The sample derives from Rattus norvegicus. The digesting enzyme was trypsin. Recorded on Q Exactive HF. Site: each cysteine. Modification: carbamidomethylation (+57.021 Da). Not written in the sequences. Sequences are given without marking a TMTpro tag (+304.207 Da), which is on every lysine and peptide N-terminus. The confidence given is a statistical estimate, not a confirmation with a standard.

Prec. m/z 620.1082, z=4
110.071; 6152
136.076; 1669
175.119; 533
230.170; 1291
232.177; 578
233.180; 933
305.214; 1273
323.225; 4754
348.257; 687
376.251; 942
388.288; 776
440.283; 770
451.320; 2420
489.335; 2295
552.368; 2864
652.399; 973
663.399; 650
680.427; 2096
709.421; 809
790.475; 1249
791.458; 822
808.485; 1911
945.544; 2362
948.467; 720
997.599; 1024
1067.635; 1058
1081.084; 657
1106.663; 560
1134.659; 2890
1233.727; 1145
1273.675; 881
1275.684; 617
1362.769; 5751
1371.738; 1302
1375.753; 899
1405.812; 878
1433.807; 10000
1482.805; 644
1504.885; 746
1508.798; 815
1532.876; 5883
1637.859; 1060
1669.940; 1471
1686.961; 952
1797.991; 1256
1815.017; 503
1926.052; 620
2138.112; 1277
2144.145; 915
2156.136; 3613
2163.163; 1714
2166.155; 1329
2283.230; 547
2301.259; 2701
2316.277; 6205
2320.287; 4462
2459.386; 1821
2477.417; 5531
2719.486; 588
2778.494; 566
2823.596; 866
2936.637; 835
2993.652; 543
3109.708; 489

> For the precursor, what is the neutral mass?
It is 2476.404 Da, since (m/z − 1.00728) × 4 gives that value.

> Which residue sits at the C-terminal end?
Residue: lysine (K).

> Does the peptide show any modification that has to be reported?
Nope.

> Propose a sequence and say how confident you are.
MKEHVEAVHQQTK
Reliability: 99%

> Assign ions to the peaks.
Imm-H = 110.071; whole tag = 305.214; y1 = 451.320; y2 = 552.368; y3-NH3 = 663.399; y3 = 680.427; y4-H2O = 790.475; y4-NH3 = 791.458; y4 = 808.485; y5 = 945.544; b3 = 997.599; a4 = 1106.663; b4 = 1134.659; b5 = 1233.727; b6 = 1362.769; a7 = 1405.812; b7 = 1433.807; a8 = 1504.885; b8 = 1532.876; b9 = 1669.940; b10 = 1797.991; b11 = 1926.052; precursor = 2477.417